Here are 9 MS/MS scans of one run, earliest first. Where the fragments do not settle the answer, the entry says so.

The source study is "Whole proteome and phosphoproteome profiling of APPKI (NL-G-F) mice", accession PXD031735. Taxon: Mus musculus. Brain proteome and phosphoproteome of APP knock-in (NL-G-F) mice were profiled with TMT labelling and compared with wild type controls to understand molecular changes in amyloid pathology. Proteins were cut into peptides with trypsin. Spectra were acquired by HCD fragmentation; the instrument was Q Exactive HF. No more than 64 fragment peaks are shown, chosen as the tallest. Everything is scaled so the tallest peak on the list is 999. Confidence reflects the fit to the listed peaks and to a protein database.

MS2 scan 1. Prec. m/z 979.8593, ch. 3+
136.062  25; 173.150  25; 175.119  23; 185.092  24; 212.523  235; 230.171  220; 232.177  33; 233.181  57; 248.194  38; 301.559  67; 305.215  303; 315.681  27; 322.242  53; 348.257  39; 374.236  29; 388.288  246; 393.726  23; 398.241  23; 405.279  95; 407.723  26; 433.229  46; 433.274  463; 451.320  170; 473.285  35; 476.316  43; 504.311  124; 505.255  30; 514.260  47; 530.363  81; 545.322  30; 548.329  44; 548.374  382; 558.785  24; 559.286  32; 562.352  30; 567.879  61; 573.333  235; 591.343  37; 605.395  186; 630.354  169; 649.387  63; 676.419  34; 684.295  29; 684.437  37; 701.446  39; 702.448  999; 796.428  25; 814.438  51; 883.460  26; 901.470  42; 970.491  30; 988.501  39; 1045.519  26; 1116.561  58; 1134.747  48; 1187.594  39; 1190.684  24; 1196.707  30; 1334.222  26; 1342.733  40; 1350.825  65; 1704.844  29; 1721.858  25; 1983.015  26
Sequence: (tmtpro)-QAS(ph)GPSSSGAATTVSEK(tmtpro)PGPK(tmtpro) as its M+1 isotope
Estimated confidence: 70%
Other possibilities: (tmtpro)-QASGPS(ph)SSGAATTVSEK(tmtpro)PGPK(tmtpro) as its M+1 isotope 25%
The fragments leave the site open.
Ions assigned, taking the likeliest candidate: y1 (451.32), y2 (548.37), y3 (605.40), y4 (702.45), y5 (1134.75), y5²⁺ (567.88), y7 (1350.83), b1 (433.27), b2 (504.31), y2-H2O (530.36), y4-H2O (684.44), b3-H3PO4 (573.33), b4-H3PO4 (630.35), b6-H3PO4 (814.44), b7-H3PO4 (901.47), b8-H3PO4 (988.50), b9-H3PO4 (1045.52), b10-H3PO4 (1116.56), b11-H3PO4 (1187.59), b16-H3PO4 (1704.84), a1 (405.28), a2 (476.32), internal PS (185.09), internal EK(tmtpro) (562.35), internal SEK(tmtpro) (649.39), intact tag (305.22)

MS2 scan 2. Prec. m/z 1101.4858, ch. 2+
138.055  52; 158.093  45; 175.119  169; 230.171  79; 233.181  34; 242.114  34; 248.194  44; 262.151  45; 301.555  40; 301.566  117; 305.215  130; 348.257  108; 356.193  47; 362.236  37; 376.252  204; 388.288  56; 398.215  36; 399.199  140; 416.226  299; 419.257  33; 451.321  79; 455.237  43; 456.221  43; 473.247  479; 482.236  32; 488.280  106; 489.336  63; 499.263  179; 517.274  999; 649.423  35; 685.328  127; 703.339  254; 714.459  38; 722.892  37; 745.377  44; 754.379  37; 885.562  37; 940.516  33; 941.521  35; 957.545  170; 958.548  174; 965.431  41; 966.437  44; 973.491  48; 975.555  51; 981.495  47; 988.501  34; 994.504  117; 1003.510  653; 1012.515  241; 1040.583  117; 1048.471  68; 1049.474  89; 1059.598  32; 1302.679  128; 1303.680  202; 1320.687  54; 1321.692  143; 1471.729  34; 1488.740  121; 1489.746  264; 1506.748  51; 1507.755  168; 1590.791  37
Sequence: (tmtpro)-ALS(ph)RQDTFDADT(ph)PGSR as its M+1 isotope
Estimated confidence: 85%
Other possibilities: (tmtpro)-ALS(ph)RQDT(ph)FDADTPGSR as its M+1 isotope 10%; (tmtpro)-ALSRQDT(ph)FDADT(ph)PGSR as its M+1 isotope 5%
The fragments leave the site open.
Modifications: a TMTpro tag on the N-terminus, phosphorylation on S3 and phosphorylation on T12; Theoretical neutral mass: 2199.9523 Da; Source protein: Voltage-dependent L-type calcium channel subunit beta-1 (Cacnb1, Q8R3Z5); Residues: 493-508; Taxon: Mus musculus; Order taken from the database: S3-T12, P13-G14
Ions assigned, taking the likeliest candidate: y1 (175.12), y2 (262.15), y4 (416.23), b1 (376.25), b2 (489.34), y1-NH3 (158.09), y4-H2O (398.22), y4-NH3 (399.20), y5-H3PO4 (499.26), y7-H3PO4 (685.33), y10-H3PO4 (1048.47), b4-H3PO4 (714.46), b6-H3PO4 (957.55), b9-H3PO4 (1320.69), b11-H3PO4 (1506.75), a1 (348.26), internal PGS (242.11), intact tag (305.22), b6-H3PO4 M+1 (958.55), y10-H3PO4 M+1 (1049.47), b9-H3PO4 M+1 (1321.69), b11-H3PO4 M+1 (1507.76)

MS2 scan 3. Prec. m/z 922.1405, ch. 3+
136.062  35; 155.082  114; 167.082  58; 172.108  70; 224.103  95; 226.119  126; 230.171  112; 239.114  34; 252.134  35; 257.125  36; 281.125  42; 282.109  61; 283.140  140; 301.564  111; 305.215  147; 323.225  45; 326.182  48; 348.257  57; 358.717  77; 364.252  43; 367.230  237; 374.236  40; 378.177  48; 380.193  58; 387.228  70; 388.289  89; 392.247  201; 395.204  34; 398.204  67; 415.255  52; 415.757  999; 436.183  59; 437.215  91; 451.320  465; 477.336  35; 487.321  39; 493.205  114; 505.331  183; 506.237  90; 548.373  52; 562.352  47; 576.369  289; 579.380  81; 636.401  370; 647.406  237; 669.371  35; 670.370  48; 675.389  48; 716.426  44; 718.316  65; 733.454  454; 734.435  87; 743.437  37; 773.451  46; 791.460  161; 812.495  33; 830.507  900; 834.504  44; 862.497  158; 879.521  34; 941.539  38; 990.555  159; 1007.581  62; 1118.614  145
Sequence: (tmtpro)-SLAASGAQQPDS(ph)PGGPQPPGQK(tmtpro) as its M+1 isotope
Estimated confidence: 90%
Modifications: a TMTpro tag on the N-terminus, phosphorylation on S12 and a TMTpro tag on K22; Theoretical neutral mass: 2762.3886 Da; Order taken from the database: P10-Q17
Ions assigned: y1 (451.32), y2 (579.38), y3 (636.40), y4 (733.45), y4²⁺ (367.23), y5 (830.51), y5²⁺ (415.76), b1 (392.25), b2 (505.33), b3 (576.37), b4 (647.41), b5 (734.44), b6 (791.46), b7 (862.50), b8 (990.56), b9 (1118.61), y2-NH3 (562.35), y4-NH3²⁺ (358.72), y6-NH3 (941.54), b2-H2O (487.32), b5-H2O (716.43), b6-H2O (773.45), a1 (364.25), a2 (477.34), a3 (548.37), a7 (834.50), internal PG (155.08), internal QP (226.12), internal PPG (252.13), internal QQ (257.13), internal GPQ (283.14), internal GPQP (380.19), internal PGGPQ (437.22), intact tag (305.22)

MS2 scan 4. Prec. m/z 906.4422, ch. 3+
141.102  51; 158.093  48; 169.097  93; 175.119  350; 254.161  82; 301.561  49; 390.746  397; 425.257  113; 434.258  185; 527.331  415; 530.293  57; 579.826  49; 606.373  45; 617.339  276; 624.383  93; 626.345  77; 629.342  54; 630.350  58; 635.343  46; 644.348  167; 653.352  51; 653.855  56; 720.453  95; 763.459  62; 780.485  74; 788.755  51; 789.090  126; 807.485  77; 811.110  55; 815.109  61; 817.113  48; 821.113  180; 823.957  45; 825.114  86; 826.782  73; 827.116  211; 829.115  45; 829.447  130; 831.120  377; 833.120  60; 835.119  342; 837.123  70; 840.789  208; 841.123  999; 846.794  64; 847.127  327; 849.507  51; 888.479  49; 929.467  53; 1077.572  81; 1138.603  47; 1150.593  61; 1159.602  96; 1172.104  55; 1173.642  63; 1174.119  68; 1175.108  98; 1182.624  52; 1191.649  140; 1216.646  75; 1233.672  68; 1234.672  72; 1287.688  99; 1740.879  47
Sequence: (tmtpro)-ES(ph)SREALVEPASES(ph)PRPALAR as its M+1 isotope
Estimated confidence: 45%
Other possibilities: (tmtpro)-ESS(ph)REALVEPASES(ph)PRPALAR as its M+1 isotope 45%
The fragments leave the site open.
Source protein: Na(+)/H(+) exchange regulatory cofactor NHE-RF1 (Nherf1, P70441); Residues: 262-282; Taxon: Mus musculus
Ions assigned, taking the likeliest candidate: y1 (175.12), y5 (527.33), y7 (780.49), y7²⁺ (390.75), b1 (434.26), y1-NH3 (158.09), y7-NH3 (763.46), y8-H3PO4 (849.51), y8-H2O (929.47), y8-H3PO4²⁺ (425.26), y12-H3PO4 (1233.67), y12-H3PO4²⁺ (617.34), b7-H3PO4²⁺ (530.29), b8-H3PO4²⁺ (579.83), b9-H3PO4 (1287.69), b9-H3PO4²⁺ (644.35), internal PRPALA (606.37), y12-H3PO4 M+1 (1234.67)

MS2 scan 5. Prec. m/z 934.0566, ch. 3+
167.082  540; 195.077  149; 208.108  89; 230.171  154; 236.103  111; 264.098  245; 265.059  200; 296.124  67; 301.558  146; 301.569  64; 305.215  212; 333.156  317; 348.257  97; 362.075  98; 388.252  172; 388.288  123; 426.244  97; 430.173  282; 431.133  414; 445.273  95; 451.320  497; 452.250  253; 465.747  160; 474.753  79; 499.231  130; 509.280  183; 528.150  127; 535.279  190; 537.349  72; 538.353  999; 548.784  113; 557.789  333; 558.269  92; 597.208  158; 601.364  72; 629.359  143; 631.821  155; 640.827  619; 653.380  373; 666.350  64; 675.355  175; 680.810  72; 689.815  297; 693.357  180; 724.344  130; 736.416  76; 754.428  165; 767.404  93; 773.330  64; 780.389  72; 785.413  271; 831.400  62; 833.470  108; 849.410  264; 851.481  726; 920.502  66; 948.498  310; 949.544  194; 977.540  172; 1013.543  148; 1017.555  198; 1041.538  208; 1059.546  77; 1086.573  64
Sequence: (tmtpro)-M(ox)GPSSS(ph)PIPS(ph)PS(ph)PS(ph)PTDSK(tmtpro)
Estimated confidence: 95%
Modifications: a TMTpro tag on the N-terminus, oxidation on M1, phosphorylation on S6, phosphorylation on S10, phosphorylation on S12, phosphorylation on S14 and a TMTpro tag on K19; Theoretical neutral mass: 2799.1415 Da; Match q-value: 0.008; Source protein: Protein kinase C gamma type (Prkcg, P63318); Residues: 317-335; Taxon: Mus musculus; Order taken from the database: G2-S4, S6-S12, P13-S14
Ions assigned: y1 (451.32), y2 (538.35), y3 (653.38), y4 (754.43), y5 (851.48), y5²⁺ (426.24), y7²⁺ (558.27), b1 (452.25), b4 (693.36), b5 (780.39), y4-H2O (736.42), y5-H2O (833.47), y6-H3PO4 (920.50), y7-H3PO4 (1017.56), y11-H3PO4²⁺ (773.33), b2-CH4SO (445.27), b4-CH4SO (629.36), b6-H3PO4 (849.41), b8-H3PO4 (1059.55), intact tag (305.22)

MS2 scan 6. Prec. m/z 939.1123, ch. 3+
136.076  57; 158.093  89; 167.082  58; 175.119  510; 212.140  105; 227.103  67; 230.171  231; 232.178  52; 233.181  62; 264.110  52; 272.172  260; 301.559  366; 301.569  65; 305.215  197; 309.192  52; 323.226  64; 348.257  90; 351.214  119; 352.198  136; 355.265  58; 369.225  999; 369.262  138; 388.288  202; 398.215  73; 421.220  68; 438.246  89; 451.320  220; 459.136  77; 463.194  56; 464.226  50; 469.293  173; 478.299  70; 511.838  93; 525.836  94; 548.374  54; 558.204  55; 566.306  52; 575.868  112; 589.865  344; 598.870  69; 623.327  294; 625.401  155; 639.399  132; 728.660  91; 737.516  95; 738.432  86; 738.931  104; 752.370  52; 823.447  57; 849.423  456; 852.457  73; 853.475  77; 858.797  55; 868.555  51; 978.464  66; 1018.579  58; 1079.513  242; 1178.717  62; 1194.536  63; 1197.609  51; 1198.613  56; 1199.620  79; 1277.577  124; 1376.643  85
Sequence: (tmtpro)-K(tmtpro)MS(ph)LQVM(ox)DTEPEGQS(ph)PPR as its M+1 isotope
Estimated confidence: 99%
Modifications: a TMTpro tag on the N-terminus, a TMTpro tag on K1, phosphorylation on S3, oxidation on M7 and phosphorylation on S15; Theoretical neutral mass: 2813.3027 Da; Source protein: Phospholipid phosphatase-related protein type 4 (Plppr4, Q7TME0); Residues: 460-477; Taxon: Mus musculus; Order taken from the database: S3-S15
Ions assigned: y1 (175.12), y2 (272.17), y3 (369.23), b1 (737.52), b1²⁺ (369.26), b2 (868.56), y1-NH3 (158.09), y3-H2O (351.21), y3-NH3 (352.20), y4-H3PO4 (438.25), y5-H3PO4 (566.31), y6-H3PO4 (623.33), y7-H3PO4 (752.37), y8-H3PO4 (849.42), y9-H3PO4 (978.46), y10-H3PO4 (1079.51), y11-H3PO4 (1194.54), b3-H3PO4²⁺ (469.29), b4-H3PO4²⁺ (525.84), b5-H3PO4 (1178.72), b5-H3PO4²⁺ (589.87), b6-H3PO4²⁺ (639.40), internal EP (227.10), intact tag (305.22)

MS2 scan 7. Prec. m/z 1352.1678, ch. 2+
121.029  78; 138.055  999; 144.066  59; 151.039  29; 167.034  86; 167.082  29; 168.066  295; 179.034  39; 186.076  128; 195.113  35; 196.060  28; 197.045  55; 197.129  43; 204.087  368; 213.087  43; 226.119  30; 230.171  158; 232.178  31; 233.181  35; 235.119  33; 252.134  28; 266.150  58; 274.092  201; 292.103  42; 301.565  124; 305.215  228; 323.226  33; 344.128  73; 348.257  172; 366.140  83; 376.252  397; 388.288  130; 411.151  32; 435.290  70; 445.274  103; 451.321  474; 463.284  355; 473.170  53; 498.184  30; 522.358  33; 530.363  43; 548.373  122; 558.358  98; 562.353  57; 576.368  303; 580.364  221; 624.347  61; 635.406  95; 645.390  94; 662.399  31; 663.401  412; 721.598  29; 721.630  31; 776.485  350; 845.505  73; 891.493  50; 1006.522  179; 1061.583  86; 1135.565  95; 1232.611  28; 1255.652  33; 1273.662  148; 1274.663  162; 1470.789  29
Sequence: (tmtpro)-ASLSPMDEPVPDSES(ph)PVEK(tmtpro) as its M+1 isotope
Estimated confidence: 95%
Modifications: a TMTpro tag on the N-terminus, phosphorylation on S15 and a TMTpro tag on K19; Theoretical neutral mass: 2701.3055 Da; Source protein: Microtubule-associated protein 1B (Map1b, P14873); Residues: 1370-1388; Taxon: Mus musculus; Order taken from the database: P5-M6, V10-S15, P16-V17
Ions assigned: y1 (451.32), y2 (580.36), y4 (776.49), b1 (376.25), b2 (463.28), b3 (576.37), b4 (663.40), b6 (891.49), b7 (1006.52), b8 (1135.57), b9 (1232.61), y2-H2O (562.35), y3-NH3 (662.40), y5-H3PO4 (845.51), y7-H3PO4 (1061.58), y9-H3PO4 (1273.66), b2-H2O (445.27), b3-H2O (558.36), b4-H2O (645.39), a1 (348.26), a2 (435.29), a3 (548.37), a4 (635.41), internal PV (197.13), internal PD (213.09), internal PMD (344.13), internal PMDE (473.17), intact tag (305.22), y9-H3PO4 M+1 (1274.66)

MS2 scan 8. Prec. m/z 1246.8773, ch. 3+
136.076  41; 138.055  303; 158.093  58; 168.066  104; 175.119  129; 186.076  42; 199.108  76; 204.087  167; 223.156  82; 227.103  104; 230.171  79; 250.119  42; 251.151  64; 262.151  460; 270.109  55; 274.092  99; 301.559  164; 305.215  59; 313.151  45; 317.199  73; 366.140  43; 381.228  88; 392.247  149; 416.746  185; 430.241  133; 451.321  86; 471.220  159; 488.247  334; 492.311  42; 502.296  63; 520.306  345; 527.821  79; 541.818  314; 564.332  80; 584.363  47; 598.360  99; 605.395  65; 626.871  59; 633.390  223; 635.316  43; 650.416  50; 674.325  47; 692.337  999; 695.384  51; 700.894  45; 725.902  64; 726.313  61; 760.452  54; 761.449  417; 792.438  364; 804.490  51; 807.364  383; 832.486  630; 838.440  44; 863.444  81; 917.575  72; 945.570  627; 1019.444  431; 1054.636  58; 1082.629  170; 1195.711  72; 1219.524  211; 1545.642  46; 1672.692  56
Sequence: (tmtpro)-SQLQALHIGM(ox)DS(ph)SSIGS(ph)GPGDAEPDDGFPESR as its M+1 isotope
Estimated confidence: 20%
Other possibilities: (tmtpro)-SQLQALHIGM(ox)DS(ph)S(ph)SIGSGPGDAEPDDGFPESR as its M+1 isotope 20%; (tmtpro)-SQLQALHIGM(ox)DSS(ph)SIGS(ph)GPGDAEPDDGFPESR as its M+1 isotope 15%; (tmtpro)-SQLQALHIGM(ox)DS(ph)SS(ph)IGSGPGDAEPDDGFPESR as its M+1 isotope 15%
The fragments leave the site open.
Ions assigned, taking the likeliest candidate: y1 (175.12), y2 (262.15), y4 (488.25), y5 (635.32), y6 (692.34), y7 (807.36), y9 (1019.44), y11 (1219.52), y15 (1545.64), b1 (392.25), b2 (520.31), b3 (633.39), b4 (761.45), b5 (832.49), b6 (945.57), b7 (1082.63), b7²⁺ (541.82), b8 (1195.71), b8²⁺ (598.36), b9²⁺ (626.87), y1-NH3 (158.09), y4-NH3 (471.22), y6-H2O (674.33), b2-H2O (502.30), a2 (492.31), a3 (605.40), a5 (804.49), a6 (917.58), a7 (1054.64), internal EP-CO (199.11), internal LH-CO (223.16), internal EP (227.10), internal LH (251.15), internal PGD (270.11), intact tag (305.22)

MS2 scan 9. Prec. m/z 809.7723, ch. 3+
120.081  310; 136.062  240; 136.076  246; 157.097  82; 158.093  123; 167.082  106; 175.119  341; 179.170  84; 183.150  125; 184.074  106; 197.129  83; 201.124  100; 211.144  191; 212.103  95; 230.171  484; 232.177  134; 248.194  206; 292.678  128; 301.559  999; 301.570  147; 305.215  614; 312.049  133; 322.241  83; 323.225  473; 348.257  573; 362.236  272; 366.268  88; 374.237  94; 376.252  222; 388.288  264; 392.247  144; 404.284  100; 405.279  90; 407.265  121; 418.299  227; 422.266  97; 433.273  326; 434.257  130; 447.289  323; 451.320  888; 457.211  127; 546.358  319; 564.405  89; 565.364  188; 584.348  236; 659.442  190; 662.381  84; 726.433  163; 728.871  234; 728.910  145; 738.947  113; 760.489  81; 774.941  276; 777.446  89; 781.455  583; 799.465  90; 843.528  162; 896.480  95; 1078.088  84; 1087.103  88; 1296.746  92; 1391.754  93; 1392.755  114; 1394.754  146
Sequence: (tmtpro)-GAILTTMLATRN(deam)FS(ph)GGK(tmtpro)
Estimated confidence: 60%
Other possibilities: (tmtpro)-GAILTT(ph)MLATRNFSGGK(tmtpro) as its M+1 isotope 10%
Ions assigned, taking the likeliest candidate: y1 (451.32), y3 (565.36), b1 (362.24), b2 (433.27), b3 (546.36), b4 (659.44), b5 (760.49), b12²⁺ (774.94), y5-H3PO4 (781.46), y6-H3PO4 (896.48), b6-H2O (843.53), a2 (405.28), F immonium (120.08), intact tag (305.22)